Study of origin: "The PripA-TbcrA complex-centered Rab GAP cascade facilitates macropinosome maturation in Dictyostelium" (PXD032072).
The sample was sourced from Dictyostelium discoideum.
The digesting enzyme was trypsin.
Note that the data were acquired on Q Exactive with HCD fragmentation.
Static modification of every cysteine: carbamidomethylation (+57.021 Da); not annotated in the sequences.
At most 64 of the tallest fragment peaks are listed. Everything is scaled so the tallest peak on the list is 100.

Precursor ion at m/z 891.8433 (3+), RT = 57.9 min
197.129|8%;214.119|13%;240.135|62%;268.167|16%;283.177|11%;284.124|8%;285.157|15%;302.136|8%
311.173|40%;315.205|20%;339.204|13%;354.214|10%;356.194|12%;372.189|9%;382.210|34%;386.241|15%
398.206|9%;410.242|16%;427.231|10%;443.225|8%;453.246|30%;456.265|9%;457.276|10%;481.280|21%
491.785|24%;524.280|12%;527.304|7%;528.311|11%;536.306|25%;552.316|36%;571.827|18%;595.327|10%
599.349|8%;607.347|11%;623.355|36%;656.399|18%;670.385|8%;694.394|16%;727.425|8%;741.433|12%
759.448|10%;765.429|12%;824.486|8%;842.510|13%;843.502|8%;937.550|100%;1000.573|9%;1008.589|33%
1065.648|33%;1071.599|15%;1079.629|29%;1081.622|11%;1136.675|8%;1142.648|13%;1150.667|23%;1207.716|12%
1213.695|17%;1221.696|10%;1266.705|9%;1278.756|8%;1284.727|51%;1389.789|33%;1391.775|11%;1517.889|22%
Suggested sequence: KVDSILSVSAAAAAPAAAAAPVAAAAAAPAK
Certainty: very strong, 99%
Close rivals: -
Mods: none; Chemical formula: C118H201N33O37; Explained intensity: 72%; Bonds covered: 19 of 30; Taxon: Dictyostelium discoideum; Residues the ladder does not order: K1-L6, S7-V8, S9-A10, P15-A16, P21-V22, P29-K31
Peak identities: 197.129 internal PV; 214.119 internal AAA; 240.135 internal AAP; 268.167 internal APV; 284.124 internal VDS-H2O; 285.157 internal AAAA; 302.136 internal VDS; 311.173 internal AAAP; 315.205 y3; 339.204 internal AAPV; 382.210 internal PAAAA; 386.241 y4; 410.242 internal PVAAA; 453.246 internal PAAAAA; 456.265 b9-H2O++; 457.276 y5; 481.280 internal PVAAAA; 491.785 b10-H2O++; 527.304 b11-H2O++; 528.311 y6; 536.306 b11++; 571.827 b12++; 599.349 y7; 607.347 b13++; 656.399 b6; 670.385 y8; 741.433 y9; 824.486 b8-H2O; 842.510 b8; 937.550 y11; 1000.573 b10; 1008.589 y12; 1071.599 b11; 1079.629 y13; 1142.648 b12; 1150.667 y14; 1213.695 b13; 1221.696 y15; 1266.705 b14-H2O; 1284.727 b14; 1389.789 y17